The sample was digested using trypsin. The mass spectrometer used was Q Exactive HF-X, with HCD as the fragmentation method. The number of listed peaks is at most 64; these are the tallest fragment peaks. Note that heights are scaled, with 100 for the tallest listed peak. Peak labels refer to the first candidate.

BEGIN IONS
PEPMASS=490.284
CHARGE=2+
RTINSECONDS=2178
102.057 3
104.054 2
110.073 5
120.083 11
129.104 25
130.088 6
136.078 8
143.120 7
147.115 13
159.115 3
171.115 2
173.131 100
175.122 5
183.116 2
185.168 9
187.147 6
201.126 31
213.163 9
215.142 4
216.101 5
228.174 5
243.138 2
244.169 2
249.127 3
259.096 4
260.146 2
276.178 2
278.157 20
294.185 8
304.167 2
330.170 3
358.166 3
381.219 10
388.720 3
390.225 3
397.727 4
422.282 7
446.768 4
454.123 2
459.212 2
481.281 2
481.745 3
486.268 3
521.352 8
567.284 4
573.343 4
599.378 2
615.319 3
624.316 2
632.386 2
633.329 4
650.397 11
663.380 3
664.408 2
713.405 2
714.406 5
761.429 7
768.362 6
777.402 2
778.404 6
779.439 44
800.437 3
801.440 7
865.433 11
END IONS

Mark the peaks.
102.057 → imm. E
120.083 → imm. F
129.104 → y1-H2O
130.088 → y1-NH3
147.115 → y1
173.131 → a2
183.116 → b2-H2O
201.126 → b2
215.142 → int(LE-CO)
228.174 → int(VK)
243.138 → int(LE)
259.096 → int(EE)
294.185 → y2
330.170 → b3
358.166 → int(EEV)
381.219 → y6-H2O^2
390.225 → y6^2
422.282 → y3
446.768 → y7^2
459.212 → b4
481.281 → precursor-H2O^2
521.352 → y4
632.386 → y5-H2O
650.397 → y5
761.429 → y6-H2O
779.439 → y6

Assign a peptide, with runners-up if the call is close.
SLEEVKFK
Conf.: 99%